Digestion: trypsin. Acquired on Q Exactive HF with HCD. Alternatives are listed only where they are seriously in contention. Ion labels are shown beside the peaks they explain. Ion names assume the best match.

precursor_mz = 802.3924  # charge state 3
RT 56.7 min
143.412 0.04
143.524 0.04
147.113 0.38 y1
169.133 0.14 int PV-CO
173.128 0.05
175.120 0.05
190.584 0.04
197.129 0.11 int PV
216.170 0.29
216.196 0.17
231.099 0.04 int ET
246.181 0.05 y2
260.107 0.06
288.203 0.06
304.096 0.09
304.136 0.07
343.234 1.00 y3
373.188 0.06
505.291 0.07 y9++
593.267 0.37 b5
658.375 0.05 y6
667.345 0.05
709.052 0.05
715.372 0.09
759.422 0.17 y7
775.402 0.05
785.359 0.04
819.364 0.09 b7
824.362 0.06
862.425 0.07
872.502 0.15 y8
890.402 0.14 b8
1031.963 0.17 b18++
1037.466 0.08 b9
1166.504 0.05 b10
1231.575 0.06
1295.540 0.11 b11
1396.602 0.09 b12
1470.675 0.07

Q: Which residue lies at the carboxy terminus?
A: It is lysine (K).

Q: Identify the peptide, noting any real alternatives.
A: TYRGDPEAFEETHLTSLDPVK (prob. 0.99)